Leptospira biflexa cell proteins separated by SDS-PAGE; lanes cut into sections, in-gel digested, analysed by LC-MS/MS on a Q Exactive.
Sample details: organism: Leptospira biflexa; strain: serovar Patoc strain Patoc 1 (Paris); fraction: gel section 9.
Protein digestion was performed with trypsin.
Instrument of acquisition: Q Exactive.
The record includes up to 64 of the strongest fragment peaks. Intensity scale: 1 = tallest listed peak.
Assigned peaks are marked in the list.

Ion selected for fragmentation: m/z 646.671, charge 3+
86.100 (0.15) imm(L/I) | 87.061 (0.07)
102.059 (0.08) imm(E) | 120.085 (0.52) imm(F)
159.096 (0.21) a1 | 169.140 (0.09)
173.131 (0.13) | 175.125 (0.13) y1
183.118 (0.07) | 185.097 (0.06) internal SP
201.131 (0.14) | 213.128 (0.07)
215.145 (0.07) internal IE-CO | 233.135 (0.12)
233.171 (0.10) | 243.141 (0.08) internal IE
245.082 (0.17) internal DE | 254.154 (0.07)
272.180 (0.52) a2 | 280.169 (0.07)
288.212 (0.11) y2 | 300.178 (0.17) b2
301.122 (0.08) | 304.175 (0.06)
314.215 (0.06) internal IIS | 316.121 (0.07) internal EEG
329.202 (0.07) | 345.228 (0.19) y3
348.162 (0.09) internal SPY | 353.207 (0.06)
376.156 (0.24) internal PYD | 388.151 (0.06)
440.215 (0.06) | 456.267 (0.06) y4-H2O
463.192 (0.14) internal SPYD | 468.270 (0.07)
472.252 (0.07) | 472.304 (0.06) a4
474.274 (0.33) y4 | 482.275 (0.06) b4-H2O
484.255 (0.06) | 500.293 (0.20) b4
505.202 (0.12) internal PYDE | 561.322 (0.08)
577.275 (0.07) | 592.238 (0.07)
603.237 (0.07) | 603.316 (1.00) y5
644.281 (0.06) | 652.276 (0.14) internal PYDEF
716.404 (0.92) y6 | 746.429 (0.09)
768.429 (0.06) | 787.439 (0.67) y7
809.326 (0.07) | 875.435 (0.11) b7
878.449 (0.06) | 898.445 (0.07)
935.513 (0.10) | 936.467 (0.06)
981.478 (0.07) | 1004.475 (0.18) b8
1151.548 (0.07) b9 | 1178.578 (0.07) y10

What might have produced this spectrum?
WIISPYDEFAIEEGIR
Assignment confidence: confident
Lower-ranked matches: n/a

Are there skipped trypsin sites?
Count: 0.

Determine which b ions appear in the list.
b2, b4, b7, b8 and b9.

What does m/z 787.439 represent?
The peak at m/z 787.439 belongs to y7, i.e. the last 7 residues (AIEEGIR), charge 1+.